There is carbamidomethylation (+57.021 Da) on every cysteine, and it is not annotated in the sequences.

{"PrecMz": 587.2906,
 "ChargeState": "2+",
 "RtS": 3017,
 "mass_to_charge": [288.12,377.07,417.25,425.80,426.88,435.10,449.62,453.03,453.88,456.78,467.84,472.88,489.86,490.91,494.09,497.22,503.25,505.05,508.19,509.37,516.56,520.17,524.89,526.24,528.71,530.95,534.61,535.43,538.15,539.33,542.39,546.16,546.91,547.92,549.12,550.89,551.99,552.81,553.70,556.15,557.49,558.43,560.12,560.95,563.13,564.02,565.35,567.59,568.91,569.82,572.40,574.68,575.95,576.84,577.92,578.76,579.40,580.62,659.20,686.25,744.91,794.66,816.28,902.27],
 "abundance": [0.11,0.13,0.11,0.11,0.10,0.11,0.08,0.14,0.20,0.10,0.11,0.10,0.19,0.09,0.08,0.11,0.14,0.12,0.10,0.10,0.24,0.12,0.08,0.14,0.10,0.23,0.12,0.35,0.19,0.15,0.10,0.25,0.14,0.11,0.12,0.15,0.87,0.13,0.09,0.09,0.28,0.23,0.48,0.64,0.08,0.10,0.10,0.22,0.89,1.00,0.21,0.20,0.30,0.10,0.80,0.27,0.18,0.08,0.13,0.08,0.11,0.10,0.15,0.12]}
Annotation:
288.12 y(2)
417.25 y(3)
497.22 b(6)-H2O
546.16 y(4)
551.99 y(10)^2
577.92 parent-H2O^2
659.20 y(5)
902.27 y(8)
Candidates: {"AAEDGAIEEIR": 0.99}
Formula: C48H80N14O20 | Precursor error: -0.6 ppm | Share of listed intensity explained: 19% | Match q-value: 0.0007 | Source protein: Dynein regulatory complex protein 1 (PMACD_LOCUS9464, A0A821TQC2) | Protein positions: 350-360 | Neutral mass: 1172.567 Da | Order not fixed by the main ion series: A2-E3, D4-A6, I10-R11

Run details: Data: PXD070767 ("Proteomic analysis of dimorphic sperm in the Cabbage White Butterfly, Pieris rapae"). Sample species: Pieris rapae rapae. The sample: health: wild-caught adult male. For digestion, trypsin was used. The instrument in this experiment was Orbitrap Fusion Lumos; ions were fragmented by CID. Fragments were measured at unit resolution, so match them within 0.5 m/z.